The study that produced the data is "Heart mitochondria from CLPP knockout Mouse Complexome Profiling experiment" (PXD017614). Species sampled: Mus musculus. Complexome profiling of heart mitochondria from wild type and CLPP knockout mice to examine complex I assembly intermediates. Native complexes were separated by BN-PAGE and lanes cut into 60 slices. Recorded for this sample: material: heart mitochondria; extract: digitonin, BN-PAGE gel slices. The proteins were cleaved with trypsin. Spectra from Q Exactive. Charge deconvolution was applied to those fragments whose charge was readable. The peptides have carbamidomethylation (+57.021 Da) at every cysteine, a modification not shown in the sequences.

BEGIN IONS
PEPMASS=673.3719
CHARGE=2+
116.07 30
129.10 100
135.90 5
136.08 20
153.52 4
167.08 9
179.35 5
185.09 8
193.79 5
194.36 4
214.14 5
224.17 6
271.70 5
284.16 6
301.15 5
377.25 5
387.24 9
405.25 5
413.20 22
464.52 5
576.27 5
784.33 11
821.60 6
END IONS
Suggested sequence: KLYPSVEKPSTP
Reliability: 60%
Measured neutral mass: 1344.729 Da
Peaks accounted for:
116.07: y1
136.08: imm Y
224.17: b2-18
284.16: internal-PSV
377.25: a3
387.24: b3-18
405.25: b3
413.20: internal-PSVE